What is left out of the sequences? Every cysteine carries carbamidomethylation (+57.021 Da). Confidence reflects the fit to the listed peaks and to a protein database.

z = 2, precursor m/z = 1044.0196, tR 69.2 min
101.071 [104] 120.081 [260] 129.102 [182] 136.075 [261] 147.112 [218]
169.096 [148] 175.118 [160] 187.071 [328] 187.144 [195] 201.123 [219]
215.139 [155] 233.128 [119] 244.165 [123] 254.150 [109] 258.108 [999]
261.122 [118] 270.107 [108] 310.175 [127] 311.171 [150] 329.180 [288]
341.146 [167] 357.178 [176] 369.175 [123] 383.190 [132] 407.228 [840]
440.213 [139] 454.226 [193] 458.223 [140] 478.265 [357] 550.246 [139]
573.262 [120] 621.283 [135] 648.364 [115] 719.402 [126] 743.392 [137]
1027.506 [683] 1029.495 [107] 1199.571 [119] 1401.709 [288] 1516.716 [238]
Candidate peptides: unknown
Neutral mass: 2086.025 Da

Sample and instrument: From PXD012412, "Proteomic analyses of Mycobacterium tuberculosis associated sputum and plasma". The study covers Mycobacterium tuberculosis and Homo sapiens. Sample details: extract: FASP tryptic digest. Digested with trypsin. Acquired on Q Exactive with HCD.